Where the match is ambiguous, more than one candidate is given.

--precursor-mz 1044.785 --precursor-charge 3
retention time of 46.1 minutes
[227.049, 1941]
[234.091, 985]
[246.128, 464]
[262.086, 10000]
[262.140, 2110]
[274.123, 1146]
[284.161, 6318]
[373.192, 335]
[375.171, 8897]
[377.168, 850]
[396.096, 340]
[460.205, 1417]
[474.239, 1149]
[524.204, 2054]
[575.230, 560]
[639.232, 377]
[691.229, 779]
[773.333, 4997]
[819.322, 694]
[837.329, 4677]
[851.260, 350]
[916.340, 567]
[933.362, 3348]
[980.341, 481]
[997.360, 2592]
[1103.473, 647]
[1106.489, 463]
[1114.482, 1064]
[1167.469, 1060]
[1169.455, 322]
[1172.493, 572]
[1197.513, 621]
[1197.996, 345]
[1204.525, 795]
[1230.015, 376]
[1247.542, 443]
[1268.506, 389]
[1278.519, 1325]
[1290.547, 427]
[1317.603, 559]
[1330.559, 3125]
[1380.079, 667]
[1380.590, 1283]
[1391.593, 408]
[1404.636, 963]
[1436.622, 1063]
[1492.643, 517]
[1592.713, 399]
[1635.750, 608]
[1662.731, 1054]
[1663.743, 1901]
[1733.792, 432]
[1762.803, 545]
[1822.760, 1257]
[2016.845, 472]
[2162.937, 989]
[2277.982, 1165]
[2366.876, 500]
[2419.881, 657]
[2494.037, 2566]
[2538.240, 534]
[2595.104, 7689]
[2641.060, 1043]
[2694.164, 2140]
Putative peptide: TC[Carbamidomethyl]LVTTDDTSENREELTGIC[Carbamidomethyl]PTDM[Oxidation]DDK - 0.90
Modifications: carbamidomethylation on C2, carbamidomethylation on C20 and oxidation on M24
Formula: C123H202N34O55S3
Monoisotopic mass: 3131.3217 Da
Cleavages seen: 11 of 26
Measured neutral mass: 3131.333 Da
Explained peaks:
234.091,a2
246.128,int C[Carbamidomethyl]L-CO
262.086,b2
262.140,y2
274.123,int C[Carbamidomethyl]L
373.192,int C[Carbamidomethyl]LV
375.171,b3
377.168,y3
460.205,y4-CH4SO
474.239,b4
524.204,y4
575.230,y10-H2O 2+
639.232,y5
691.229,int PTDM[Oxidation]DD
773.333,y7-CH4SO
819.322,y7-H2O
837.329,y7
933.362,y8-CH4SO
980.341,y8-NH3
997.360,y8
1103.473,y10-CH4SO
1167.469,y10
1204.525,y11-CH4SO
1268.506,y11
1317.603,y12-CH4SO
1492.643,y13-H2O
2277.982,y20-CH4SO
2595.104,y23-CH4SO
2694.164,y24-CH4SO

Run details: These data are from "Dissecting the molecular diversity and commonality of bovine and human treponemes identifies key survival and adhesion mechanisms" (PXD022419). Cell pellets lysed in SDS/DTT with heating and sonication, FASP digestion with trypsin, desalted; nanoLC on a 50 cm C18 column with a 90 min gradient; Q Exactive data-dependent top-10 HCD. Experimental condition: organism: Treponema phagedenis; material: cell pellet. For digestion, trypsin was used. MS/MS acquired on Q Exactive.